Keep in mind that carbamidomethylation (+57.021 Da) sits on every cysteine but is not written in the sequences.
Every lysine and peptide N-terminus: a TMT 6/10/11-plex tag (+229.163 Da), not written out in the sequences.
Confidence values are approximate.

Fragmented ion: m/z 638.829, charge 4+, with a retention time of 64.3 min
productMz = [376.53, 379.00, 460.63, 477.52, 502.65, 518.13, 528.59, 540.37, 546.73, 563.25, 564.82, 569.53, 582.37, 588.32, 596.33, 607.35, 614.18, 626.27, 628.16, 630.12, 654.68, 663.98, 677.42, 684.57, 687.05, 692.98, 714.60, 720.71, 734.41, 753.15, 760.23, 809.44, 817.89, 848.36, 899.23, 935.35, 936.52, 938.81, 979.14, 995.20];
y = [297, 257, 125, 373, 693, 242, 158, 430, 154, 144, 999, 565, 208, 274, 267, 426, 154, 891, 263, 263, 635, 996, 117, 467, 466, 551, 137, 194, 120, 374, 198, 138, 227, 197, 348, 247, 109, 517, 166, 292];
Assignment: GATHCYDGYIHLSGGGLSTK (firm)
Elemental formula: C106[13C]8H176N28[15N]2O34S; Calculated mass: 2551.2895 Da; Bond coverage: 14 of 19; Source protein: CD177 antigen (CD177, Q8N6Q3); Protein positions: 347-366; Species: Homo sapiens; Stretches of unproven order: G1-H4, G8-Y9, S13-G14
Matched peaks: {"376.53": "y1", "477.52": "y2", "677.42": "y4", "734.41": "y5", "760.23": "y13++", "817.89": "y14++", "899.23": "y15++", "979.14": "y16++", "596.33": "b4", "379.00": "b5++", "518.13": "b7++", "628.16": "b9++", "684.57": "b10++", "753.15": "b11++", "502.65": "b11+++", "540.37": "b12+++", "588.32": "b14+++", "607.35": "b15+++", "938.81": "b16++", "626.27": "b16+++", "995.20": "b17++", "663.98": "b17+++"}

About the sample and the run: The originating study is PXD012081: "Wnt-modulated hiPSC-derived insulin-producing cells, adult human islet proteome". The sample material stems from Homo sapiens. Sample details: run type: fraction series; material: hiPSC-derived pancreatic endocrine cells and adult pancreatic islets (mixed in TMT pool); extract: basic pH reversed-phase peptide fraction. The sample was digested using trypsin. Acquisition details: instrument Orbitrap Fusion, fragmentation CID. The fragment scans are low resolution (about ±0.5 m/z).